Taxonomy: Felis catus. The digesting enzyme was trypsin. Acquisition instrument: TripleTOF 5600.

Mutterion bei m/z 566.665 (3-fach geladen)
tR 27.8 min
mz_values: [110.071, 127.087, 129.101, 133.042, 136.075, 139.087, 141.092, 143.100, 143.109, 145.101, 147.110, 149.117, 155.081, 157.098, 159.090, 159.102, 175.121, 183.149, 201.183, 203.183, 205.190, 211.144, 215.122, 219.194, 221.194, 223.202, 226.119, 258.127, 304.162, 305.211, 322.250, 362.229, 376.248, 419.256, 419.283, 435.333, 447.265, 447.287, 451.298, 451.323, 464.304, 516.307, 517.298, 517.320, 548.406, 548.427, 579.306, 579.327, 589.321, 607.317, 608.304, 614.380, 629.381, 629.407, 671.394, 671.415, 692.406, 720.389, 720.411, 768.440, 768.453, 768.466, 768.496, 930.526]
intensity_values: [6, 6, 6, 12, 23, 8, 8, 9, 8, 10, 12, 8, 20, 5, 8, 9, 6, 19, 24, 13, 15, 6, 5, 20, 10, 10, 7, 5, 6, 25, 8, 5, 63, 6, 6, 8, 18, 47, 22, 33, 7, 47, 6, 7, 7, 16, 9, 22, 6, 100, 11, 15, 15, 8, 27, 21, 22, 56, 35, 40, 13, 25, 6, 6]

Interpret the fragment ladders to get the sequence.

The neutral mass is 1696.973 Da for the 3+ precursor at m/z 566.665.

y series, C-terminal residue first, counted from water plus a proton (19.018):
y1 451.323: +432.305 = K(+304.21)
y2 614.380: +163.057 = Y
y3 671.394: +57.014 = G
y4 768.453: +97.059 = P
The last y ion falls 929.53 short of MH+, which corresponds to a stretch that the mass alone does not identify

Starting from a proton (1.007), the b series reads from the N-terminus:
b1 376.248: +375.241 = A with the terminal +304.21
b2 447.287: +71.039 = A
b3 607.317: +160.030 = C(+57.02)
b4 720.411: +113.094 = L/I

Joining the ladders at b 720.411 and y 768.453: 210.12 = a gap that fits L/I + P (order open)

Reading, N- to C-terminus: [iTRAQ8plex]-AAC[Carbamidomethyl]L[gap 210.12]PGYK[iTRAQ8plex] (unresolved stretches are given as masses). L is written for L/I.

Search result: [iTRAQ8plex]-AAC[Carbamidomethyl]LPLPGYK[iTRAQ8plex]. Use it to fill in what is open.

- PL: calculated 210.137, observed 210.12
Whole peptide: calculated 1696.980 Da, measured 1696.973.

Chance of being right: 0.99
Fragment ions:
133.042  C(cam) immonium
136.075  Y immonium
305.211  tag ion
376.248  b1
447.287  b2
451.323  y1
579.327  a3
607.317  b3
614.380  y2
671.394  y3
692.406  a4
720.411  b4
768.453  y4
930.526  b6